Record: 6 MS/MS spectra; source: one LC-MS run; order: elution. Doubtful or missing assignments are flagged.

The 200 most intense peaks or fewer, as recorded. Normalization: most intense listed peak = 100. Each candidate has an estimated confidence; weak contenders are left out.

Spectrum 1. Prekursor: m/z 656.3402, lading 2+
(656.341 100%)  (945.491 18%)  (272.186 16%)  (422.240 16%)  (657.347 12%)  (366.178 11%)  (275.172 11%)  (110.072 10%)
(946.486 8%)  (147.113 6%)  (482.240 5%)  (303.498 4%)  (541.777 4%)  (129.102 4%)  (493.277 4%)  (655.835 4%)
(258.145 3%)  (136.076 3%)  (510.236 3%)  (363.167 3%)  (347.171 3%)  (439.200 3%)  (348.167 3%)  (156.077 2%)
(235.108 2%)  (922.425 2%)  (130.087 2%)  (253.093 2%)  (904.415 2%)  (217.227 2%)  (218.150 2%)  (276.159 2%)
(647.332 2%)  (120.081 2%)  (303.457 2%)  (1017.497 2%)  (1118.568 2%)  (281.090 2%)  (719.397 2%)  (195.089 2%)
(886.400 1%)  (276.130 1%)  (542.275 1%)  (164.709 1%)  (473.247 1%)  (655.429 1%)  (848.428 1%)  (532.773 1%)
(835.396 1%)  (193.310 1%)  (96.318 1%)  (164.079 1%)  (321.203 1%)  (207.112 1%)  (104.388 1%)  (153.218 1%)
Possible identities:
* IDHPETAASIEK isolated at M+1	90%
Peak assignments: 147.11 y1, 276.16 y2, 719.40 y7, 848.43 y8, 945.49 y9, 473.25 y9++, 541.78 y10++, 366.18 b3, 347.17 b6++, 835.40 b8, 922.43 b9, 129.10 y1-H2O, 130.09 y1-NH3, 258.15 y2-H2O, 532.77 y10-H2O++, 348.17 b3-H2O, 904.42 b9-H2O, 1017.50 b10-H2O, 647.33 parent-NH3++, 655.84 parent++, 253.09 int DH, 110.07 imm. H, 542.28 y10++ 13C, 656.34 parent++ 13C, 946.49 y9 13C

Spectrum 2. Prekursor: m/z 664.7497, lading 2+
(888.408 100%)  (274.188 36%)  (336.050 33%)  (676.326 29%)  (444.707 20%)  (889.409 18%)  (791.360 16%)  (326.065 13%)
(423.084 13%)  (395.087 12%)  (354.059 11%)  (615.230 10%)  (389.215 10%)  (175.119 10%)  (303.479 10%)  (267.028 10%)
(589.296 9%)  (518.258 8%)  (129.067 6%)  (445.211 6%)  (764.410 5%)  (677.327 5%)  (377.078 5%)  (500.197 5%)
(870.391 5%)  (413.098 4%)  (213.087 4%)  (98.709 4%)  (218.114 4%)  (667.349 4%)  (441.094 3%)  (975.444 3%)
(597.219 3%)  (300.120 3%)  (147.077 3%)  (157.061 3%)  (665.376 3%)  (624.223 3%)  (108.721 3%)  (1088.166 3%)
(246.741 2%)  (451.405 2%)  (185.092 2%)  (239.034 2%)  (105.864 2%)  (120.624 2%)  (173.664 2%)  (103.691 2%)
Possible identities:
* C[+47.9847]DSSPDSAEDVR	40%
Peak assignments: 175.12 y1, 274.19 y2, 389.22 y3, 518.26 y4, 589.30 y5, 676.33 y6, 791.36 y7, 888.41 y8, 444.71 y8++, 975.44 y9, 267.03 b2, 354.06 b3, 441.09 b4, 870.39 y8-H2O, 336.05 b3-H2O, 423.08 b4-H2O, 239.03 a2, 326.07 a3, 413.10 a4, 185.09 int SP, 213.09 int PD, 300.12 int SPD, 500.20 int PDSAE, 615.23 int PDSAED, 445.21 y8++ 13C, 677.33 y6 13C, 889.41 y8 13C

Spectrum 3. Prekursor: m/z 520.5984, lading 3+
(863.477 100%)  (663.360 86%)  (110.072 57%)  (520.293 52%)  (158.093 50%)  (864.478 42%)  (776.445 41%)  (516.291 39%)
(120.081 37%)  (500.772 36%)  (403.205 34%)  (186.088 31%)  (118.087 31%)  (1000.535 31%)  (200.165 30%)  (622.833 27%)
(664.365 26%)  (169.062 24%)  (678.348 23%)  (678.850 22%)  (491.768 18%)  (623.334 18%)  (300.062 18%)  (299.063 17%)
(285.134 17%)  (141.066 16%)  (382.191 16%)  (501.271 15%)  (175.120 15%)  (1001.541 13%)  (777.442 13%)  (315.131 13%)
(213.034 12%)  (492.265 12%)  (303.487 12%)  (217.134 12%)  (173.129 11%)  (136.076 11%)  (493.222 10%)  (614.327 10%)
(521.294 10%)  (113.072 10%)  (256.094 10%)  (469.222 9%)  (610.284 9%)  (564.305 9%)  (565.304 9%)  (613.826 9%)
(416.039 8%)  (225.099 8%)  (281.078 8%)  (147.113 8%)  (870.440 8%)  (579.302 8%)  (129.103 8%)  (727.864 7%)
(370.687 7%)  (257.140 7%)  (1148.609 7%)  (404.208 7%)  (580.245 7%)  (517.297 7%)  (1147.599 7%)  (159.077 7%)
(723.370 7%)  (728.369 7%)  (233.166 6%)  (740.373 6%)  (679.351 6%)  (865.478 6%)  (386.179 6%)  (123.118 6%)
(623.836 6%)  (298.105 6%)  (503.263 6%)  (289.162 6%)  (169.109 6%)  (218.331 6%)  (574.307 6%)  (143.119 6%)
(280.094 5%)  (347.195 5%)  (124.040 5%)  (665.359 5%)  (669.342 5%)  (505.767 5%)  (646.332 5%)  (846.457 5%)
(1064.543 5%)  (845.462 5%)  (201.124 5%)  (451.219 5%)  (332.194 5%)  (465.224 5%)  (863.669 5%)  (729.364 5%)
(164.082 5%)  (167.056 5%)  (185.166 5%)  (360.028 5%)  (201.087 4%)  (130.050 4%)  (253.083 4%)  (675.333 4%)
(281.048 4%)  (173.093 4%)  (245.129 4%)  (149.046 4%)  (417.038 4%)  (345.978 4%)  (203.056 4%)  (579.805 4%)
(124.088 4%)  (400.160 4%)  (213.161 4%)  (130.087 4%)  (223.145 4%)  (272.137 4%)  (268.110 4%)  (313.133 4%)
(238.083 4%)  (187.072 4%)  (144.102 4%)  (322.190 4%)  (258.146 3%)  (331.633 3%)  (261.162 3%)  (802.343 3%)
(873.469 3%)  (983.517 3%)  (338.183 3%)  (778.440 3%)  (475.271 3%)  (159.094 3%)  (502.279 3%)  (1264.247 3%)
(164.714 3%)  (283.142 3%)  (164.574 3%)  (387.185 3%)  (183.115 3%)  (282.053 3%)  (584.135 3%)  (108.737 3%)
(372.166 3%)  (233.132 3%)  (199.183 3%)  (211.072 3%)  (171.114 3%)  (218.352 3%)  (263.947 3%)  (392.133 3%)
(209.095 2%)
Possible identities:
* NAEPFHSIFINNR isolated at M+1	99%
Peak assignments: 175.12 y1, 289.16 y2, 403.21 y3, 516.29 y4, 663.36 y5, 776.45 y6, 863.48 y7, 1000.54 y8, 500.77 y8++, 1147.60 y9, 574.31 y9++, 622.83 y10++, 186.09 b2, 315.13 b3, 272.14 y2-NH3, 386.18 y3-NH3, 646.33 y5-NH3, 845.46 y7-H2O, 846.46 y7-NH3, 983.52 y8-NH3, 491.77 y8-H2O++, 613.83 y10-H2O++, 678.35 y11-H2O++, 169.06 b2-NH3, 298.11 b3-NH3, 158.09 a2, 173.09 int AE-CO, 173.13 int SI-CO, 183.12 int SI-H2O, 201.09 int AE, 201.12 int SI, 217.13 int PF-CO, 225.10 int HS, 233.17 int IF-CO, 245.13 int PF, 257.14 int FH-CO, 261.16 int IF, 285.13 int FH, 338.18 int HSI, 372.17 int FHS, 382.19 int PFH, 469.22 int PFHS, 110.07 imm. H, 120.08 imm. F, 159.09 a2 13C, 387.19 y3-NH3 13C, 404.21 y3 13C, 492.27 y8-H2O++ 13C, 501.27 y8++ 13C, 517.30 y4 13C, 614.33 y10-H2O++ 13C, 623.33 y10++ 13C, 623.84 y10++ 13C2, 664.37 y5 13C, 678.85 y11-H2O++ 13C, 679.35 y11-H2O++ 13C2, 777.44 y6 13C, 778.44 y6 13C2, 864.48 y7 13C, 865.48 y7 13C2, 1001.54 y8 13C, 1148.61 y9 13C

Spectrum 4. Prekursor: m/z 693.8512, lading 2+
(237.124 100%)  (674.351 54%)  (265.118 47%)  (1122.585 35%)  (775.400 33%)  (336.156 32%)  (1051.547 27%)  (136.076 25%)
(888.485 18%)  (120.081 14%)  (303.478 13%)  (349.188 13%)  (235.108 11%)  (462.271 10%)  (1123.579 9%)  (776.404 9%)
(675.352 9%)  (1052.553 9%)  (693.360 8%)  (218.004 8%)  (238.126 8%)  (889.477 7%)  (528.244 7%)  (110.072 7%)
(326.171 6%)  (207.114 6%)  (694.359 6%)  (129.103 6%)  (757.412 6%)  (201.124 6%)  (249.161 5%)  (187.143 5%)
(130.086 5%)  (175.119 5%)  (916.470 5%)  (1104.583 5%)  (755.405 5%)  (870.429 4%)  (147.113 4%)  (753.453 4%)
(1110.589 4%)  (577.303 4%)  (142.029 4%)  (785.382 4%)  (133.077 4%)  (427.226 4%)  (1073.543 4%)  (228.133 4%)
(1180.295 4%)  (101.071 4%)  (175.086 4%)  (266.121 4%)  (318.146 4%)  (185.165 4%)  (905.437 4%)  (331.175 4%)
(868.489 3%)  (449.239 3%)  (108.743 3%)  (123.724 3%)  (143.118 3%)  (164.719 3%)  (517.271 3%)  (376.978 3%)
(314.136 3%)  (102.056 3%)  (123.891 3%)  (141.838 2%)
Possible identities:
* TYAYLTPDLW[+15.9949]K	90%
Peak assignments: 147.11 y1, 349.19 y2, 462.27 y3, 577.30 y4, 674.35 y5, 775.40 y6, 888.49 y7, 1051.55 y8, 1122.59 y9, 265.12 b2, 336.16 b3, 129.10 y1-H2O, 130.09 y1-NH3, 331.18 y2-H2O, 517.27 y8-H2O++, 1104.58 y9-H2O, 318.15 b3-H2O, 237.12 a2, 207.11 int YA-CO, 235.11 int YA, 314.14 int TPD, 326.17 int PDL, 449.24 int AYLT, 528.24 int PDLW[+15.9949], 136.08 imm. Y, 238.13 a2 13C, 266.12 b2 13C, 675.35 y5 13C, 776.40 y6 13C, 1052.55 y8 13C, 1123.58 y9 13C

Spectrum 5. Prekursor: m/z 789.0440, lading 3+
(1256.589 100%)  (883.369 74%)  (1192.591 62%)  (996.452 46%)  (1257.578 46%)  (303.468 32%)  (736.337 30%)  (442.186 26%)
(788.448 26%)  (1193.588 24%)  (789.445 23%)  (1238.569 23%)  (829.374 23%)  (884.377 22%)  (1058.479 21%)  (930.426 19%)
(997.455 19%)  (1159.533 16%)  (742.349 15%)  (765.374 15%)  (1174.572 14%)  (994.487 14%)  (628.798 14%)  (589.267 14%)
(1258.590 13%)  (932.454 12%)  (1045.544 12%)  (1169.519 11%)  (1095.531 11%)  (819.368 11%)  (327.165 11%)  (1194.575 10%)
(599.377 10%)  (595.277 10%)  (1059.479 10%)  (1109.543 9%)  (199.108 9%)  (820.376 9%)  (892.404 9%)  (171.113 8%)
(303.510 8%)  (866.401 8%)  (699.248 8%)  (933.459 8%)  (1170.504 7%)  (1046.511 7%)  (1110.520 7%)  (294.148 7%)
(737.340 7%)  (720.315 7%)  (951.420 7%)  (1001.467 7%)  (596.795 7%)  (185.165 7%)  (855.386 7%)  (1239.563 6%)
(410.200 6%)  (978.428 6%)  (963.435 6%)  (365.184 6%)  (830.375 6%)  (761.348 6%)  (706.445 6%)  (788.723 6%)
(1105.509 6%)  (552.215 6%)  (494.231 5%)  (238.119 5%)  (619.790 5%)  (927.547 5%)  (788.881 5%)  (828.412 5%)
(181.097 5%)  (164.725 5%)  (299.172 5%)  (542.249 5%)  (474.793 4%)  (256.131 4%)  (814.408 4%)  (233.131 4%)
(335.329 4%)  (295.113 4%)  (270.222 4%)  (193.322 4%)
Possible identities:
* LAMQEFM[+31.9898]ILPTGATSFTEAM[+15.9949]K	45%
* LAM[+31.9898]QEFMILPTGATSFTEAM[+15.9949]K	40%
Peak assignments for the first candidate: 294.15 y2, 365.18 y3, 494.23 y4, 595.28 y5, 742.35 y6, 829.37 y7, 930.43 y8, 1001.47 y9, 1058.48 y10, 1159.53 y11, 1256.59 y12, 628.80 y12++, 883.37 b7, 996.45 b8, 1109.54 b9, 765.37 y7-CH4SO, 994.49 y10-CH4SO, 1095.53 y11-CH4SO, 1192.59 y12-CH4SO, 1238.57 y12-H2O, 596.80 y12-CH4SO++, 619.79 y12-H2O++, 978.43 b8-H2O, 171.11 int PT-CO, 181.10 int PT-H2O, 199.11 int PT, 238.12 int PTG-H2O, 256.13 int PTG, 327.17 int PTGA, 830.38 y7 13C, 884.38 b7 13C, 997.46 b8 13C, 1059.48 y10 13C, 1193.59 y12-CH4SO 13C, 1239.56 y12-H2O 13C

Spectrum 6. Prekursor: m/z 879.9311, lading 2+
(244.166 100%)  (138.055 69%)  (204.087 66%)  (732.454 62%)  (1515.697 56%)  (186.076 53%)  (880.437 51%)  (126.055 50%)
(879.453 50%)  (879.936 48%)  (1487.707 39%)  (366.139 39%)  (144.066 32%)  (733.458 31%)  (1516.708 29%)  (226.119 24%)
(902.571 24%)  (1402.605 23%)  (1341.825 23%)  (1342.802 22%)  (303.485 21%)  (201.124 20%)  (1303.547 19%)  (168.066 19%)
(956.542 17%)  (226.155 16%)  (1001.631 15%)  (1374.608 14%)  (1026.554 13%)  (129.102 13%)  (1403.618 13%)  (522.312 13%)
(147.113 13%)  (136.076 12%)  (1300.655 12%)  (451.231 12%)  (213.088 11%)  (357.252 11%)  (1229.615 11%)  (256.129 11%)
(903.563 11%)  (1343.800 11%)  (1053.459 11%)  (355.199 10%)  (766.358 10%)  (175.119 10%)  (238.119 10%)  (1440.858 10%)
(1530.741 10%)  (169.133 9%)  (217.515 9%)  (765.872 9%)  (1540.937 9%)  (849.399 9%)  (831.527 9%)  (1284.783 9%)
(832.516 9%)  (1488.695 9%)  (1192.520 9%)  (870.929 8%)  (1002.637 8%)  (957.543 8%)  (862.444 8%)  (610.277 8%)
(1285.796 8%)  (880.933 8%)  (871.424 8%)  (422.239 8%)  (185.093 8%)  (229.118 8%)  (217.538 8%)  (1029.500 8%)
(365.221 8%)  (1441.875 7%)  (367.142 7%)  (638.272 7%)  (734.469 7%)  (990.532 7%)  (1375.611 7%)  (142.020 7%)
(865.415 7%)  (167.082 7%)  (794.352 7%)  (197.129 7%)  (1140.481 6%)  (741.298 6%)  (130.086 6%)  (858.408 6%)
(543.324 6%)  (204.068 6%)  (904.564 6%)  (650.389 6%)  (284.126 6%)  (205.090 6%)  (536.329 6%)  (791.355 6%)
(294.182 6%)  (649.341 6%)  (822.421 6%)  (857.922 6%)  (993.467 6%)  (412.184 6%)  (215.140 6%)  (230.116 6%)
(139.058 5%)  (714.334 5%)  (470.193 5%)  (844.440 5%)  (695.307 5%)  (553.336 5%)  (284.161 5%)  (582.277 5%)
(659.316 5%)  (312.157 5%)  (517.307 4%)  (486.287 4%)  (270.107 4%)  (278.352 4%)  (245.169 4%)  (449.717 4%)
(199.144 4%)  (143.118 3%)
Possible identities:
* DITEASIWDSYVLPK plus a sodium ion in place of a proton (+21.982 Da), site not determined	90%
Peak assignments: 147.11 y1, 244.17 y2, 357.25 y3, 1029.50 y8, 1229.62 y10, 1300.66 y11, 1530.74 y13, 765.87 y13++, 822.42 y14++, 229.12 b2, 1053.46 b9, 1140.48 b10, 1303.55 b11, 1402.61 b12, 1515.70 b13, 129.10 y1-H2O, 130.09 y1-NH3, 226.16 y2-H2O, 312.16 b3-H2O, 201.12 a2, 1487.71 a13, 870.93 parent-H2O++, 879.94 parent++, 136.08 imm. Y, 245.17 y2 13C, 871.42 parent-H2O++ 13C, 880.44 parent++ 13C, 880.93 parent++ 13C2, 1403.62 b12 13C, 1516.71 b13 13C

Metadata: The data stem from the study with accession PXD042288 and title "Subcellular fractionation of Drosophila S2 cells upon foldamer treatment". The analysed material came from Drosophila melanogaster. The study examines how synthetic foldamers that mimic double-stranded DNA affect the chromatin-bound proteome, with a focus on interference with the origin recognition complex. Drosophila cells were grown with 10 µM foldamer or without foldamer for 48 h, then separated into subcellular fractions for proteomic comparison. Sample details: material: cultured cells; medium: Schneider's Drosophila medium; time: 48 h. Proteins were digested with trypsin. Measured on Q Exactive HF (HCD).